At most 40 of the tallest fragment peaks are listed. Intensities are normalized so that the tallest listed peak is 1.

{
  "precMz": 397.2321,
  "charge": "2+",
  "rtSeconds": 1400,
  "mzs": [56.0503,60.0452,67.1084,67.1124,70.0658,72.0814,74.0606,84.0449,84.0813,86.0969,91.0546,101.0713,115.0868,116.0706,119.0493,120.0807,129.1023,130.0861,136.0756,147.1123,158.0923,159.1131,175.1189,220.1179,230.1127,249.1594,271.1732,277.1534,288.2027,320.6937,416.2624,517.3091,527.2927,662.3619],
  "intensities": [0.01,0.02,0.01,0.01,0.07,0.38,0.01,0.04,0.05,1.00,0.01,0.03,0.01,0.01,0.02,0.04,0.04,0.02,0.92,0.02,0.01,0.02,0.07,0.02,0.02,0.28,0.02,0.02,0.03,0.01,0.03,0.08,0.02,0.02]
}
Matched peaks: 175.1189 is y1; 288.2027 is y2; 158.0923 is y1-NH3; 271.1732 is y2-NH3; 662.3619 is y6-H2O; 60.0452 is imm S; 86.0969 is imm L/I; 120.0807 is imm F
Ranked matches:
* LSSAFLR [80%]
Neutral mass: 792.450 Da

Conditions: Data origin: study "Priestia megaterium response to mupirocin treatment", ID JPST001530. Source species: Priestia megaterium NBRC 15308 = ATCC 14581. Sample details: strain: NBRC 15308 (ATCC 14581). Protease for the digest: trypsin. Instrument: Q Exactive.